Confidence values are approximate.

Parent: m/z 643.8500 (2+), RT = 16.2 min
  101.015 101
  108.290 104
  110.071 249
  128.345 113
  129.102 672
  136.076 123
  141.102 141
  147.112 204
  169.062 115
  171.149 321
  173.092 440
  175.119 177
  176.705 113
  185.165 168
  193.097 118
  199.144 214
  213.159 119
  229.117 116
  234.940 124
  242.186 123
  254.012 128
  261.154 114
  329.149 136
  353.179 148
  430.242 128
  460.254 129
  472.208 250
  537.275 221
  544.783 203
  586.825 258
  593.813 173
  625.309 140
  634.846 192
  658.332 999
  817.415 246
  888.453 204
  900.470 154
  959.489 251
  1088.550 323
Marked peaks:
175.119: y1 +R
430.242: y4 +PGT
658.332: y6 +PM
900.470: y7 +K[+114.0429]
1088.550: y9 +ST
544.783: y9^2+
199.144: b2 +VV
171.149: a2
634.846: parent-18^2+
Candidates:
1) VVSTK[+114.0429]PMPGTR [fairly confident]
Modified residues: a diglycine remnant of ubiquitin on K5; Formula: C54H95N17O17S; Monoisotopic mass: 1285.6813 Da; Precursor error: +3.3 ppm; Cleavages seen: 5 of 10; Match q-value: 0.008; Precursor neutral mass: 1285.685 Da

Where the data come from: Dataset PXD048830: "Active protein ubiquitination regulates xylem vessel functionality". The biological source of the sample is Arabidopsis thaliana. Arabidopsis seedlings carrying inducible VND7-VP16-GR, vector control, and seiv6 or seiv9 suppressor mutants were treated with dexamethasone or DMSO for 6 h. Ubiquitinated peptides were enriched and profiled to see how VND7 induction changes ubiquitination and how seiv mutations disturb it. Recorded for this sample: material: seedling; treatment: dexamethasone (DEX); dose: 10 uM; time: 6 h; medium: Murashige and Skoog medium; extract: ubiquitin remnant (K-ε-GG) peptide immunoprecipitation. The digest was prepared with trypsin. For these measurements the instrument was Q Exactive Plus and fragmentation was done by HCD.